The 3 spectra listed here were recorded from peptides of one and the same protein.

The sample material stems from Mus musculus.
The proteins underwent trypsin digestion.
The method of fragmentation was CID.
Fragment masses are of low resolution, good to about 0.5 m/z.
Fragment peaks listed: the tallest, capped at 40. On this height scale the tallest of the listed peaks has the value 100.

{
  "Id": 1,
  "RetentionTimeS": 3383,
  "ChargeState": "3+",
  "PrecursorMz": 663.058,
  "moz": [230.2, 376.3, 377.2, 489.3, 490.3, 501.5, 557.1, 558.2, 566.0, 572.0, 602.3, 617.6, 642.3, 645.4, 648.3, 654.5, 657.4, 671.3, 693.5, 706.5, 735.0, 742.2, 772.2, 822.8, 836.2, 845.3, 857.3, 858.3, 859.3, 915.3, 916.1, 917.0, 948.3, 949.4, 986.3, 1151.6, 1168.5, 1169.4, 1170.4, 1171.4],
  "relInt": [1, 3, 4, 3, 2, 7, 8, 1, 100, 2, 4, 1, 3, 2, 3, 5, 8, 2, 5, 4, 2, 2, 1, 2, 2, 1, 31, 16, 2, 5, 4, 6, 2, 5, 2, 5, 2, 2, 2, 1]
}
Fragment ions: 376.3 is y1, 489.3 is y2, 602.3 is y3, 501.5 is y6++, 566.0 is y7++, 857.3 is b6, 572.0 is b8++, 693.5 is b10++, 706.5 is y10-H2O++, 654.5 is b4-NH3, 657.4 is parent-H2O+++, 858.3 is b6 isotope
Assignment: (tmt)-NTLLADERNELLK(tmt)
Confidence in the match: firm, 99%

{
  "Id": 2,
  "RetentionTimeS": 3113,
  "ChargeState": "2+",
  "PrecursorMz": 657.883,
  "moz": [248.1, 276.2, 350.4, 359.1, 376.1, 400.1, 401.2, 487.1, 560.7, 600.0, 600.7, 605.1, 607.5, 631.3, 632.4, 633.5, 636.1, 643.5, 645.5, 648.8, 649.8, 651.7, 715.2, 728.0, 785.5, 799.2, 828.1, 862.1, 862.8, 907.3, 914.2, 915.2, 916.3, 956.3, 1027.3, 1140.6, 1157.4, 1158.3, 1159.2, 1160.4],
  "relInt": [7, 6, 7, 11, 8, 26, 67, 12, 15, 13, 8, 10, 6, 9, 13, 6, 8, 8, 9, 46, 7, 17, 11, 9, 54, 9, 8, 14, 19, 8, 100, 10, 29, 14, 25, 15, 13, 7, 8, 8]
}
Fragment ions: 401.2 is y3, 715.2 is y6, 828.1 is y7, 956.3 is y8, 359.1 is b1, 487.1 is b2, 600.0 is b3, 728.0 is b4, 799.2 is b5, 914.2 is b6, 1027.3 is b7, 1140.6 is b8, 648.8 is parent-H2O++, 915.2 is b6 isotope
Assignment: (tmt)-EQLQADLLR
Confidence in the match: firm, 99%

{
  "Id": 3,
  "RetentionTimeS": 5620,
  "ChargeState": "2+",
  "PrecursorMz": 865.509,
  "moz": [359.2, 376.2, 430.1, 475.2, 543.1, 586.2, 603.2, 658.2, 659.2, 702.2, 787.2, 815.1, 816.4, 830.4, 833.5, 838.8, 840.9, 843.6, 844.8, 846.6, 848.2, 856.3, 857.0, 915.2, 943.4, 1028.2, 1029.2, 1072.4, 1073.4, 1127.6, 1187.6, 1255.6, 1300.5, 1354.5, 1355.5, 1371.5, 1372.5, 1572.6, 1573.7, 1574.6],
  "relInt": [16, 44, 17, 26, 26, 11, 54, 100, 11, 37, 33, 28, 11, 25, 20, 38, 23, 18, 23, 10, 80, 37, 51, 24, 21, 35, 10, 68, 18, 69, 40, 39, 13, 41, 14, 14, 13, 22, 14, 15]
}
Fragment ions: 376.2 is y1, 475.2 is y2, 603.2 is y3, 702.2 is y4, 815.1 is y5, 943.4 is y6, 1072.4 is y7, 1187.6 is y8, 1300.5 is y9, 1371.5 is y10, 430.1 is b2, 543.1 is b3, 658.2 is b4, 787.2 is b5, 915.2 is b6, 1028.2 is b7, 1127.6 is b8, 1255.6 is b9, 1354.5 is b10, 586.2 is y3-NH3, 359.2 is b1 or y1-NH3, 856.3 is parent-H2O++, 659.2 is b4 isotope, 1029.2 is b7 isotope, 1073.4 is y7 isotope, 1355.5 is b10 isotope, 1372.5 is y10 isotope
Assignment: (tmt)-EALDEQLVQVK(tmt)
Confidence in the match: firm, 99%

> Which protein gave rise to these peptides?
Janus kinase and microtubule-interacting protein 1 (Jakmip1, Q8BVL9).

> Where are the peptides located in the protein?
EALDEQLVQVK (241-251), NTLLADERNELLK (308-320), EQLQADLLR (523-531).

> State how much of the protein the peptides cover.
Coverage: 33 of 626 residues, 5%.